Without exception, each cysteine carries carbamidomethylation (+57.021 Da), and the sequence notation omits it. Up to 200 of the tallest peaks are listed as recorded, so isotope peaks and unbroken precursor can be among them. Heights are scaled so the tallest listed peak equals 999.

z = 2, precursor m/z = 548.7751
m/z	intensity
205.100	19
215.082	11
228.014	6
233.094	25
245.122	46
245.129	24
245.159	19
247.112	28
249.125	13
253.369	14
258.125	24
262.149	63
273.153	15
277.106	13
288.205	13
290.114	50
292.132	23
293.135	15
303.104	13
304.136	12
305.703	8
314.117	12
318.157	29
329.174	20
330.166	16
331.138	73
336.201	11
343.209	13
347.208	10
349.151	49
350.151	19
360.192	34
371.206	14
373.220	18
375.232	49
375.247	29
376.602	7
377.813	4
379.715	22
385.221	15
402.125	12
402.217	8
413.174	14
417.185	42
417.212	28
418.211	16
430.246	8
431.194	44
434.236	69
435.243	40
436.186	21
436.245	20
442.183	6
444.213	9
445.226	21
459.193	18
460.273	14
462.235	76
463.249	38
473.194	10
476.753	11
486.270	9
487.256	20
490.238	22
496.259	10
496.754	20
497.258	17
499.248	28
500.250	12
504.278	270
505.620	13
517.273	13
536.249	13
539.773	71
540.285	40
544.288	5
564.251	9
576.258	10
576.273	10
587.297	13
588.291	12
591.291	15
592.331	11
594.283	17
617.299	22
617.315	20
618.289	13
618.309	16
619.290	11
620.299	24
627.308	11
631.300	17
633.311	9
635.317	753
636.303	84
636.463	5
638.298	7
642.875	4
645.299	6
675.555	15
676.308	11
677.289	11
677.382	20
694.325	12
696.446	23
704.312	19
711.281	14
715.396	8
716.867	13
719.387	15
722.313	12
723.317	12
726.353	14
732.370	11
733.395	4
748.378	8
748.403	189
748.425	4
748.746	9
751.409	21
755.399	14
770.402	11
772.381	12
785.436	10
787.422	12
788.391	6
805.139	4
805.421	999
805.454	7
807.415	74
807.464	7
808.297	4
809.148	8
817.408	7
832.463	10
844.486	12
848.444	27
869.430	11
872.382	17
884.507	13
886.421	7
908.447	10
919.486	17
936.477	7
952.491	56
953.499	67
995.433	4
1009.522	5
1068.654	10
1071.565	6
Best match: SGFGLMEISR, probability 0.99
Chemical formula: C47H77N13O15S | Monoisotopic mass: 1095.5383 Da | Mass error: -2.4 ppm | Intensity explained: 65% | Order not shown by the fragments: S9-R10
Peak identities: y2 at 262.149, y3 at 375.232, y4 at 504.278, y5 at 635.317, y5++ at 318.157, y6 at 748.403, y7 at 805.421, y8 at 952.491, y8++ at 476.753, y9 at 1009.522, b3 at 292.132, b4 at 349.151, b5 at 462.235, b7 at 722.313, y2-NH3 at 245.122, y4-H2O at 486.270, y4-NH3 at 487.256, y5-H2O at 617.315, y5-NH3 at 618.289, y7-H2O at 787.422, y7-NH3 at 788.391, y9-H2O++ at 496.259, y9-NH3++ at 496.754, b4-H2O at 331.138, b7-H2O at 704.312, a5 at 434.236, a7 at 694.325, precursor-H2O++ at 539.773, int EIS at 330.166, int GLME at 431.194, b4 isotope at 350.151, a5 isotope at 435.243, a5 2nd isotope at 436.245, y9-NH3++ isotope at 497.258, y5-NH3 isotope at 619.290, y8 isotope at 953.499

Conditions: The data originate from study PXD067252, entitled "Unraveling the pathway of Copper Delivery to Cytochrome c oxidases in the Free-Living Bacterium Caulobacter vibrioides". organism=Caulobacter vibrioides NA1000. Conditions of this sample: strain: NA1000; material: whole cells. Proteins were digested with trypsin. These spectra were measured on timsTOF Pro.